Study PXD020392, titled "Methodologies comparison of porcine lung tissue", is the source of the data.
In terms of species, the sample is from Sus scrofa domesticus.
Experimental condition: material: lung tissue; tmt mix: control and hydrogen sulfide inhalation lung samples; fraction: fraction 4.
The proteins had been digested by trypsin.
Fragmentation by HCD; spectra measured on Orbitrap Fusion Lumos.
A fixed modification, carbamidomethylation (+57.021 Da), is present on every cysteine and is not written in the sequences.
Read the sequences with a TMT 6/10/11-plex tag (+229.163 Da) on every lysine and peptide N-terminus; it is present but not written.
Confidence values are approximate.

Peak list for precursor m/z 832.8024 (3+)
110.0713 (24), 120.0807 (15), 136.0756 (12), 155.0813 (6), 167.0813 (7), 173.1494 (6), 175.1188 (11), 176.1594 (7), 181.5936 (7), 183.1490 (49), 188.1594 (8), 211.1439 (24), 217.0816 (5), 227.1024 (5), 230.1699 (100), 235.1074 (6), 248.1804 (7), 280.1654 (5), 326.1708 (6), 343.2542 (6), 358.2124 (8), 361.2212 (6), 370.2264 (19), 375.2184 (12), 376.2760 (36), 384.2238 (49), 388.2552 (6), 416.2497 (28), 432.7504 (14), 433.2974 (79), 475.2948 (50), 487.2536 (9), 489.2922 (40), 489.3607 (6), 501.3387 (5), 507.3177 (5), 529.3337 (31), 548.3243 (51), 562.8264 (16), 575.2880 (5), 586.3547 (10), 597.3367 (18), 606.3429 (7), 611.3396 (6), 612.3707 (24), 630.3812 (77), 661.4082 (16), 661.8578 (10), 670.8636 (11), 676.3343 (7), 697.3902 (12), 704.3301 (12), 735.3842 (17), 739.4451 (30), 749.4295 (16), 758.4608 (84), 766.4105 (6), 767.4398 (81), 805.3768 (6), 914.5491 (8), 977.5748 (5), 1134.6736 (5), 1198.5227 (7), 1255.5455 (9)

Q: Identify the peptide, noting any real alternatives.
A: WITHPLFSEELGVPIDGK, very strong

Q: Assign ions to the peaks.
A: 376.2760 y_1 | 433.2974 y_2 | 548.3243 y_3 | 661.4082 y_4 | 758.4608 y_5 | 914.5491 y_7 | 416.2497 b_1 | 529.3337 b_2 | 630.3812 b_3 | 767.4398 b_4 | 384.2238 b_4²⁺ | 432.7504 b_5²⁺ | 977.5748 b_6 | 489.2922 b_6²⁺ | 562.8264 b_7²⁺ | 606.3429 b_8²⁺ | 670.8636 b_9²⁺ | 735.3842 b_10²⁺ | 612.3707 b_3-H2O | 749.4295 b_4-H2O | 375.2184 b_4-H2O²⁺ | 597.3367 b_8-H2O²⁺ | 661.8578 b_9-H2O²⁺ | 388.2552 a_1 | 501.3387 a_2 | 739.4451 a_4 | 183.1490 internal PL-CO | 211.1439 internal PL | 217.0816 internal SE | 235.1074 internal FS | 326.1708 internal PID | 358.2124 internal PLF | 110.0713 imm H | 120.0807 imm F | 230.1699 tag ion

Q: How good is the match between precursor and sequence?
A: Theory gives m/z 832.8016; the error is then +1.0 ppm.